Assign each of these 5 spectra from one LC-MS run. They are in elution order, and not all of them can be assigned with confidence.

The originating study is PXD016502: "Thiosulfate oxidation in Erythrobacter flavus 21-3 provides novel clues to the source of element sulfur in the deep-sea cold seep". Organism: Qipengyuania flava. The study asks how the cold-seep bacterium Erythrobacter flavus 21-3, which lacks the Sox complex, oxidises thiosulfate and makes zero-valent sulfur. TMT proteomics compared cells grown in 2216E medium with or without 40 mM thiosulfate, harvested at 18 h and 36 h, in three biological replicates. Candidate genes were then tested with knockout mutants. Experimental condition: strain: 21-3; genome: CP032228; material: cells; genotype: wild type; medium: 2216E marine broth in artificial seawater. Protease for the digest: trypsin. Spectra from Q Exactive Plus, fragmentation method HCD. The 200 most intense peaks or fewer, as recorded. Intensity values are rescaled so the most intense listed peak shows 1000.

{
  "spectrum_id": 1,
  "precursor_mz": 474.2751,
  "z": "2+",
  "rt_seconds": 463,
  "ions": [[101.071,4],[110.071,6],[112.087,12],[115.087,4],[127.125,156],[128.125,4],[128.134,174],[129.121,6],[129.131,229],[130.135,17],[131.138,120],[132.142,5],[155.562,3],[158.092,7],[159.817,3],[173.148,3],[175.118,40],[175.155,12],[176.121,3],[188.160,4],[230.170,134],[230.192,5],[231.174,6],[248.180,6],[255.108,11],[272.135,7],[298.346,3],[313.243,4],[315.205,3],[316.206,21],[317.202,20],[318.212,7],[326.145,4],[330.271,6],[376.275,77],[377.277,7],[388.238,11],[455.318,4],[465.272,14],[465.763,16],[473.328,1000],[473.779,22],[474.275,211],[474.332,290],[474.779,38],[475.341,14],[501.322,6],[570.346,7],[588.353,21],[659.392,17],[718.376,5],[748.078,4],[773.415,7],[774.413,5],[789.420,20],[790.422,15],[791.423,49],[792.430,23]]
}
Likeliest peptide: [TMT6plex]-SALSANR
Est. probability: 95%
Elemental formula: C36[13C]4H71N12[15N]O13
From protein: Coproporphyrinogen-III oxidase (hemN, A0A3T1CI05)
Residues whose order the peaks leave open: none
Annotation: Imm-R-NH3 112.09, reporter ion 127.13, reporter ion 128.13, reporter ion 128.13, reporter ion 129.13, reporter ion 130.14, reporter ion 131.14, reporter ion 13C 132.14, y1-NH3 158.09, y1 175.12, y1 13C 176.12, intact tag 230.17, intact tag 13C 231.17, y2-NH3 272.14, b1 317.20, b2 388.24, prec-H2O 2+ 465.27, prec-NH3 2+ 465.76, prec 2+ 474.28, prec 2+ 13C 474.78, b3 501.32, b4-H2O 570.35, b4 588.35, b5 659.39

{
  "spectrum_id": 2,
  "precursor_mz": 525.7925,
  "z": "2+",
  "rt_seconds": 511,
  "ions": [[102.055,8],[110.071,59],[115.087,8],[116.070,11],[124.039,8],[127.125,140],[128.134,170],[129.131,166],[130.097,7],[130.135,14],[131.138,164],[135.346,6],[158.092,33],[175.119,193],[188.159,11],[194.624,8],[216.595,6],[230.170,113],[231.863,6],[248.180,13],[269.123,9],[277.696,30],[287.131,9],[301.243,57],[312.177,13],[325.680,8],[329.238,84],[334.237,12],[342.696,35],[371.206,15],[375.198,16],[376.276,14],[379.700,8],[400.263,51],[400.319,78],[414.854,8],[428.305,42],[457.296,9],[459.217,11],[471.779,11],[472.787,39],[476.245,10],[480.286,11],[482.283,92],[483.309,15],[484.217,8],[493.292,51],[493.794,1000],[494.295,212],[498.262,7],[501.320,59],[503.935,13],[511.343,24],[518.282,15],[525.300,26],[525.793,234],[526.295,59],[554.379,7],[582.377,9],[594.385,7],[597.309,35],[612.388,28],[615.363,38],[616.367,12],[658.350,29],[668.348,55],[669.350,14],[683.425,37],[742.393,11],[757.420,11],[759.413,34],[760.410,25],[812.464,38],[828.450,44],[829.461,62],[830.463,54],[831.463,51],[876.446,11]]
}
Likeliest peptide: [TMT6plex]-VVM[Oxidation]TAER
Est. probability: 85%
Elemental formula: C41[13C]4H80N11[15N]O14S
Residues whose order the peaks leave open: A5-E6
Annotation: Imm-E 102.06, reporter ion 127.13, reporter ion 128.13, reporter ion 129.13, reporter ion 130.14, reporter ion 131.14, y1-NH3 158.09, y1 175.12, intact tag 230.17, y2-NH3 287.13, a1 301.24, b1 329.24, y3 375.20, b2 428.31, y4-NH3 459.22, y4 476.25, prec-CH4SO 2+ 493.79, prec-CH4SO 2+ 13C 494.30, b3-CH4SO 511.34, prec 2+ 525.79, prec 2+ 13C 526.30, b4-CH4SO 612.39, y6-CH4SO 658.35, b5-CH4SO 683.43

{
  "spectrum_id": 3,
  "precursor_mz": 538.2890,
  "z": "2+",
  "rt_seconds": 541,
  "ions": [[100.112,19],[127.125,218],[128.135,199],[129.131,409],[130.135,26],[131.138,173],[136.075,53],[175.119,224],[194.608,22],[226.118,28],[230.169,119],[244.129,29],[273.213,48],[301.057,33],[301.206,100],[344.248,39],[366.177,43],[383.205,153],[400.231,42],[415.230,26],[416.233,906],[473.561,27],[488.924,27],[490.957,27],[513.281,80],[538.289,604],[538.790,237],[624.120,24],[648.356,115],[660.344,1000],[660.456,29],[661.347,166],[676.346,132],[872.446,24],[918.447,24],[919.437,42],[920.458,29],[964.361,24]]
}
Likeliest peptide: [TMT6plex]-ADPYPQR
Est. probability: 60%
Annotation: reporter ion 127.13, reporter ion 128.14, reporter ion 129.13, reporter ion 130.14, reporter ion 131.14, Imm-Y 136.08, y1 175.12, int. PQ 226.12, intact tag 230.17, a1 273.21, b1 301.21, y3-NH3 383.21, y3 400.23, b2 416.23, b3 513.28, prec 2+ 538.29, prec 2+ 13C 538.79, a4 648.36, y5 660.34, y5 13C 661.35, b4 676.35

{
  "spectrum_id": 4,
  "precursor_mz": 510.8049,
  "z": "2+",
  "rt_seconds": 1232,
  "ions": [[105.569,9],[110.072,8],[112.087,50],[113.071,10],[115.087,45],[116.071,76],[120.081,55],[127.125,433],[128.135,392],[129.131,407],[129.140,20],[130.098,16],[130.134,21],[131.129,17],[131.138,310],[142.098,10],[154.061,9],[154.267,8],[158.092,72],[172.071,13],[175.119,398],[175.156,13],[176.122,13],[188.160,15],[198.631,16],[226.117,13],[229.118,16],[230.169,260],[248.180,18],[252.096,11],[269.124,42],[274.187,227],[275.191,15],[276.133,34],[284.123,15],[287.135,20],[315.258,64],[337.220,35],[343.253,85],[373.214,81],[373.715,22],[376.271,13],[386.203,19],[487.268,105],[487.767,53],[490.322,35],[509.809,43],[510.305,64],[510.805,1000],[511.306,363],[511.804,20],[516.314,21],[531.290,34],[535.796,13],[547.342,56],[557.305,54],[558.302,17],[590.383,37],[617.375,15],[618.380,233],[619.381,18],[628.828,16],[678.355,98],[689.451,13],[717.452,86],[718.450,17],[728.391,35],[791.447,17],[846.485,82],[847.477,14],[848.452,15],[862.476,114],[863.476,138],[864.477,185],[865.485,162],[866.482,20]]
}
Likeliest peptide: [TMT6plex]-LFGAVER
Est. probability: 85%
Elemental formula: C44[13C]4H78N11[15N]O12
From protein: SsrA-binding protein (smpB, A0A222ETY0)
Residues whose order the peaks leave open: none
Annotation: Imm-R-NH3 112.09, Imm-F 120.08, reporter ion 127.13, reporter ion 128.14, reporter ion 129.13, reporter ion 129.14, reporter ion 130.13, reporter ion 131.14, y1-NH3 158.09, y1 175.12, y1 13C 176.12, int. VE 229.12, intact tag 230.17, int. FGA 276.13, y2-NH3 287.14, a1 315.26, b1 343.25, y3-NH3 386.20, b2 490.32, prec 2+ 510.81, prec 2+ 13C 511.31, prec 2+ 13C2 511.80, y5 531.29, b3 547.34, a4 590.38, b4 618.38, b4 13C 619.38, y6 678.36, a5 689.45, b5 717.45, b5 13C 718.45, b6 846.49

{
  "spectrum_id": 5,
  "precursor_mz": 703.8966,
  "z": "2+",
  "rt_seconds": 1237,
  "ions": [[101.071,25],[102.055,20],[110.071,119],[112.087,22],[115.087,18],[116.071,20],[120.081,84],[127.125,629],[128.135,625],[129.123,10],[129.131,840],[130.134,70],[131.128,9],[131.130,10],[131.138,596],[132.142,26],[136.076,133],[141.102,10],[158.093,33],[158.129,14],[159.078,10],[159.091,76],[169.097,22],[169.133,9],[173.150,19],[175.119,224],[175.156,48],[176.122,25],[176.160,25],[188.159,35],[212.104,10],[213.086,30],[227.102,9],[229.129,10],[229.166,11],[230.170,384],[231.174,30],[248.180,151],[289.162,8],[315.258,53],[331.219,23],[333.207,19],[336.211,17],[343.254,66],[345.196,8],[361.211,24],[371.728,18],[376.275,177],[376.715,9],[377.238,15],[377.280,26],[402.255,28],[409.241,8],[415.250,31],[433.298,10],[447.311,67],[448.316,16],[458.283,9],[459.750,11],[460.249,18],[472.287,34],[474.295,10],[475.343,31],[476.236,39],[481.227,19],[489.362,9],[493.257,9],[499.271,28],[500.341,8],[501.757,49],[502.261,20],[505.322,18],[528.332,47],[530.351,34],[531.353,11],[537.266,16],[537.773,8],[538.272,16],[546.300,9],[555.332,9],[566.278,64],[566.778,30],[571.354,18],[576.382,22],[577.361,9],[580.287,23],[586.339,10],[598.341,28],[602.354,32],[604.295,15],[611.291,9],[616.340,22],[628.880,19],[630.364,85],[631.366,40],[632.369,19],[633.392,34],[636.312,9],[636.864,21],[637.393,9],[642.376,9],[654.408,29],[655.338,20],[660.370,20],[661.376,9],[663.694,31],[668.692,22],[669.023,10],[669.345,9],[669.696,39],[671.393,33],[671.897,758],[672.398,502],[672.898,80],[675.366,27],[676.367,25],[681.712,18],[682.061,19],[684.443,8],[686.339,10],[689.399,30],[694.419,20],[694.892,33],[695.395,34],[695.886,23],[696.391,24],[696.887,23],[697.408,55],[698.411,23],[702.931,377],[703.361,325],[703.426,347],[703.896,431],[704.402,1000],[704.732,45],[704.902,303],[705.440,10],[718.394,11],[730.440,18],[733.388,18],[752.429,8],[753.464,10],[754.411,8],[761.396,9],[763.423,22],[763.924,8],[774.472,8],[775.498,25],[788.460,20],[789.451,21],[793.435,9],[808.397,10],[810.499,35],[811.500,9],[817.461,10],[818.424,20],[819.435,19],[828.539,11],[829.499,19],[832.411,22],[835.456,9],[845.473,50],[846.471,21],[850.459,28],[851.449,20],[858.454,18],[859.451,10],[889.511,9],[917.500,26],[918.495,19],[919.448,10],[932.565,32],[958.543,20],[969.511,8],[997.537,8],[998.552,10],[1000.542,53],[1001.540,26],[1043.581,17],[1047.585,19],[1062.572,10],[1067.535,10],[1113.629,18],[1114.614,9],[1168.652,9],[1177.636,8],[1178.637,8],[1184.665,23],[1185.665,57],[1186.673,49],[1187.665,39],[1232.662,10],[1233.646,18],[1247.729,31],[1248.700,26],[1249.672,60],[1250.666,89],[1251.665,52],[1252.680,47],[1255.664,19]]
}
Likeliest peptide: [TMT6plex]-LM[Oxidation]EVVSSAVAR
Est. probability: 60%
Annotation: Imm-E 102.06, Imm-R-NH3 112.09, reporter ion 127.13, reporter ion 128.14, reporter ion 129.13, reporter ion 130.13, reporter ion 131.14, reporter ion 13C 132.14, y1-NH3 158.09, y1 175.12, y1 13C 176.12, y2-NH3 229.13, intact tag 230.17, intact tag 13C 231.17, a1 315.26, b1 343.25, y7 2+ 345.20, b3-CH4SO 555.33, prec-CH4SO 2+ 671.90, prec-CH4SO 2+ 13C 672.40, prec-CH4SO 2+ 13C2 672.90, y7 689.40, prec-H2O 2+ 694.89, prec-H2O 2+ 13C 695.40, prec 2+ 703.90, b4 718.39, y8 788.46, b5 817.46, y9 917.50, y10-CH4SO 1000.54, y10-CH4SO 13C 1001.54, b8 1062.57, b10 1232.66